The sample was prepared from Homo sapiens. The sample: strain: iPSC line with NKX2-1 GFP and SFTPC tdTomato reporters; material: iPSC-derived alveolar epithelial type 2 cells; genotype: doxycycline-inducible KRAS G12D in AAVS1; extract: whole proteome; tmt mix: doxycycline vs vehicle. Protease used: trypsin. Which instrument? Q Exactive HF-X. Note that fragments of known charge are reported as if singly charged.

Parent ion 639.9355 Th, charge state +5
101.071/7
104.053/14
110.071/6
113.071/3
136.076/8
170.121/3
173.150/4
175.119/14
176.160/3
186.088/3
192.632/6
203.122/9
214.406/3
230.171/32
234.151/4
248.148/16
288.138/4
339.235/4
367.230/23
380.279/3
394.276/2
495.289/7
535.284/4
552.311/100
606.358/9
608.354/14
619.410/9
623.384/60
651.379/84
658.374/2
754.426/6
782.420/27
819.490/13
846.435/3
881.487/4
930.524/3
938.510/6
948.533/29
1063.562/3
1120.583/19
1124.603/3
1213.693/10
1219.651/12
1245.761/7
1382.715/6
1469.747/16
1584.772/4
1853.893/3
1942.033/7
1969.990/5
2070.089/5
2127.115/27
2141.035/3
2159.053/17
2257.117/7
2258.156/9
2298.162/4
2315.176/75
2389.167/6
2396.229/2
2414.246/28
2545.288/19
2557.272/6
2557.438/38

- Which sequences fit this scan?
  [TMT6plex]-HQGVMVGMGQK[TMT6plex]DSYVGDEAQ[Deamidated]SK[TMT6plex]R
Posterior probability: 98%
Runners-up: none close

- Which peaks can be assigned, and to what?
  y1 +R at 175.119, y3 +SK[TMT6plex] at 619.410, y5 +AQ[Deamidated] at 819.490, y6 +E at 948.533, y7 +D at 1063.562, y8 +G at 1120.583, y9 +V at 1219.651, y10 +Y at 1382.715, y11 +S at 1469.747, y12 +D at 1584.772, y13 +K[TMT6plex] at 1942.033, y14 +Q at 2070.089, y15 +G at 2127.115, y16 +M at 2258.156, y17 +G at 2315.176, y18 +V at 2414.246, y19 +M at 2545.288, b1 +[TMT6plex]-H at 367.230, b2 +Q at 495.289, b2^2+ at 248.148, b3 +G at 552.311, b4 +V at 651.379, b5 +M at 782.420, b6 +V at 881.487, b7 +G at 938.510, b8^2+ +M at 535.284, y6-18 at 930.524, y17-17 at 2298.162, y18-18 at 2396.229, a1 at 339.235, a4 at 623.384, a5 at 754.426, int(QG) at 186.088, int(GVM) at 288.138, int(GQK[TMT6plex]D) at 658.374, Q immonium at 101.071, M immonium at 104.053, H immonium at 110.071, Y immonium at 136.076, tag ion at 230.171

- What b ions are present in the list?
  b1, b2, b3, b4, b5, b6, b7 and b8.

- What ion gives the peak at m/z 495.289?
  The ion b2 accounts for m/z 495.289: the first 2 residues (HQ), charge 1+.

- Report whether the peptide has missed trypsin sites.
  It contains 2, located after K11 and K22.